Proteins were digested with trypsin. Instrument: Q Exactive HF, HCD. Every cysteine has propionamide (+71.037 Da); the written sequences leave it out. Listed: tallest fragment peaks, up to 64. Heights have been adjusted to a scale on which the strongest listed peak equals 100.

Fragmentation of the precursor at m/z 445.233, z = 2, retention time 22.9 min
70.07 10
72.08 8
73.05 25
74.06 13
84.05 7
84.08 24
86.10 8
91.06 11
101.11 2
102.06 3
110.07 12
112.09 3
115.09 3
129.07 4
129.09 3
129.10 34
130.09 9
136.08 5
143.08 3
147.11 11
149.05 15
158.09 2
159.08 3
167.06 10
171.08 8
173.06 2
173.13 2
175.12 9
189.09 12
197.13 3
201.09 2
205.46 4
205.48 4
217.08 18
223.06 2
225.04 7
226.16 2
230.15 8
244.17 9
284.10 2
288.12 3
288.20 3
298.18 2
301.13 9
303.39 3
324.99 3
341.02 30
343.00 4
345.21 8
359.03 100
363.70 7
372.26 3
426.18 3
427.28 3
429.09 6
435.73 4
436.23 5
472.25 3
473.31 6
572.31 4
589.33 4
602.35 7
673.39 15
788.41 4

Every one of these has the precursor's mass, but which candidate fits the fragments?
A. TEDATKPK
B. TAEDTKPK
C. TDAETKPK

The peptide is TDAETKPK (C). Ion types: b and y; matched: 5 for A, 5 for B and 9 for C.

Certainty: 0.99
Annotated peaks: 70.07 Imm-P; 74.06 a1; 84.05 Imm-E-H2O; 84.08 Imm-K-NH3; 101.11 Imm-K; 102.06 Imm-E; 129.10 y1-H2O; 130.09 y1-NH3; 147.11 y1; 189.09 a2; 217.08 b2; 226.16 y2-H2O; 244.17 y2; 288.12 b3; 372.26 y3; 436.23 parent-H2O++; 473.31 y4; 602.35 y5; 673.39 y6; 788.41 y7